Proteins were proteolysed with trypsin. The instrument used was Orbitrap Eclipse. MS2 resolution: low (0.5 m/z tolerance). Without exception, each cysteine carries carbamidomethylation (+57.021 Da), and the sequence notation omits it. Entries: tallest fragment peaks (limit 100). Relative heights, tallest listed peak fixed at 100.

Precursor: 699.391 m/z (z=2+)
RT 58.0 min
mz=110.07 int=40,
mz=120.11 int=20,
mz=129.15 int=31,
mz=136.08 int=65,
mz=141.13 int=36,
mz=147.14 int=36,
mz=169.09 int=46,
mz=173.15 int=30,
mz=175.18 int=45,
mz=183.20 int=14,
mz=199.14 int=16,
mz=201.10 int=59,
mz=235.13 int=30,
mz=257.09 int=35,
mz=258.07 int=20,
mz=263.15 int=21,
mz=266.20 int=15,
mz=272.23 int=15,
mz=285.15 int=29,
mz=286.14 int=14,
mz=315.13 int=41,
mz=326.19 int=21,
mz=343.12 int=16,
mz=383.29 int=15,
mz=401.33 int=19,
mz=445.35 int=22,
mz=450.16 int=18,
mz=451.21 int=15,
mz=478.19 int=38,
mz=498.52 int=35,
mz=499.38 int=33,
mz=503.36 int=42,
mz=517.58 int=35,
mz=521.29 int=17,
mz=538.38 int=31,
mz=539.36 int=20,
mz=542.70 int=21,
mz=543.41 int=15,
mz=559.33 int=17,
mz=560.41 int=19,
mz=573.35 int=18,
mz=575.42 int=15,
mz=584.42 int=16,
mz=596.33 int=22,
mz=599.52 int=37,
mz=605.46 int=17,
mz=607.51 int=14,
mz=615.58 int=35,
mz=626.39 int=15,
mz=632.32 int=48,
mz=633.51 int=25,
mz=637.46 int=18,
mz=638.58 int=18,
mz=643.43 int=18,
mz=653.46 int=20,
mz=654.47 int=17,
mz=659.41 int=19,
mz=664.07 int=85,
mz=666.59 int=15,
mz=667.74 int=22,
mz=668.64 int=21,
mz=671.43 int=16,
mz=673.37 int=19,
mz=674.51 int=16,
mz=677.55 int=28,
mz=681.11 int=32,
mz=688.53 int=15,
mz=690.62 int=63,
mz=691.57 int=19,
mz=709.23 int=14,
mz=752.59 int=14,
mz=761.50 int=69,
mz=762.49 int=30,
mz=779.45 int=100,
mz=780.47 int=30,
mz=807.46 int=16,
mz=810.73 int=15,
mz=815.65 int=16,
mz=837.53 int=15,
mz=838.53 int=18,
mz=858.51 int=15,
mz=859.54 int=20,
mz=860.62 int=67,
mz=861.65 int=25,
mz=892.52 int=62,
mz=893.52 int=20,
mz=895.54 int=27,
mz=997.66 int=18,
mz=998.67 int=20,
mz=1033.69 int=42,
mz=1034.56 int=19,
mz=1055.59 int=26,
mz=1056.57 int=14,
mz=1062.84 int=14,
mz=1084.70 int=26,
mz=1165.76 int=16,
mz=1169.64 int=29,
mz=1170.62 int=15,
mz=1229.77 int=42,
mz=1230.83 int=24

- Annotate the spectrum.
    110.07 imm(H)
  173.15 a_2
  175.18 y_1
  183.20 b_2-H2O
  201.10 b_2
  383.29 b_4-H2O or y_3-H2O
  401.33 b_4 or y_3
  538.38 b_5
  573.35 y_5
  599.52 y_11++
  637.46 b_6
  690.62 parent-H2O++
  761.50 y_7
  762.49 y_7 M+1
  807.46 b_8-H2O
  860.62 y_8
  861.65 y_8 M+1
  997.66 y_9 or b_10
  1084.70 y_10

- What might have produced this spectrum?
  LSLSHVSTGDLLR
Conf.: high
Next best: none